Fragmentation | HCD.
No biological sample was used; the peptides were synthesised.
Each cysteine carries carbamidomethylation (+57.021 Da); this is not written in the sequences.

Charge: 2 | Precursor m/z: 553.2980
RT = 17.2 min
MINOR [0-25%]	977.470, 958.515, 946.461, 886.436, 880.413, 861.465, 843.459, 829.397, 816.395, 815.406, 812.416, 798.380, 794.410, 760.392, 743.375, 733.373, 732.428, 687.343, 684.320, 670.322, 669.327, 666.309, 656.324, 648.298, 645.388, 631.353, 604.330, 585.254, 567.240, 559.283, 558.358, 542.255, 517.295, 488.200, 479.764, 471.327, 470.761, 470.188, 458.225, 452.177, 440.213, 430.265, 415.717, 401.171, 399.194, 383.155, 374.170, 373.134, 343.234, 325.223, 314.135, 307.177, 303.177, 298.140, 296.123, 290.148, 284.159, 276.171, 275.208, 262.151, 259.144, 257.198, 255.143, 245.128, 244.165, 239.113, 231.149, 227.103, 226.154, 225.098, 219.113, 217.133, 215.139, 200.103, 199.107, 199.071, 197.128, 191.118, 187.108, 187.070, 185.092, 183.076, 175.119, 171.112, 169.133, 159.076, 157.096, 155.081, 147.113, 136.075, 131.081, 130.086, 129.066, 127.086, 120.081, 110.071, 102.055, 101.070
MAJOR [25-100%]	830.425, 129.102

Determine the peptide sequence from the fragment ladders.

Precursor m/z = 553.2980, charge = 2+, neutral mass = 1104.581 Da.

Starting from water plus a proton (19.018), the y series reads from the C-terminus:
y1 147.113: +128.095 = K
y3 343.234: +196.121 = possibly P + V (order not shown)
y4 430.265: +87.031 = S
y5 517.295: +87.030 = S
y6 604.330: +87.035 = S
y7 733.373: +129.043 = E
y8 830.425: +97.052 = P
y9 958.515: +128.090 = K
From the last y ion to the whole peptide (MH+): 147.07 = F

These singly charged ions give only part of the sequence: FKPESSS[196.121 Da]K.

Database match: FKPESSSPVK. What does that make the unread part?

The gap of 196.121 is PV, calculated 196.121.
Whole peptide: calculated 1104.582 Da, measured 1104.581.

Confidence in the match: confident
Matched peaks: 129.102 is y1-H2O, 830.425 is y8, 120.081 is imm F, 479.764 is y9^2+, 343.234 is y3, 147.113 is y1, 604.330 is y6, 415.717 is y8^2+, 733.373 is y7, 130.086 is y1-NH3, 276.171 is b2, 314.135 is int PES, 325.223 is y3-H2O, 958.515 is y9, 812.416 is y8-H2O, 488.200 is int PESSS, 430.265 is y4, 470.761 is y9-H2O^2+, 259.144 is b2-NH3, 585.254 is int PESSSP, 296.123 is int PES-H2O, 517.295 is y5, 102.055 is imm E, 284.159 is int SPV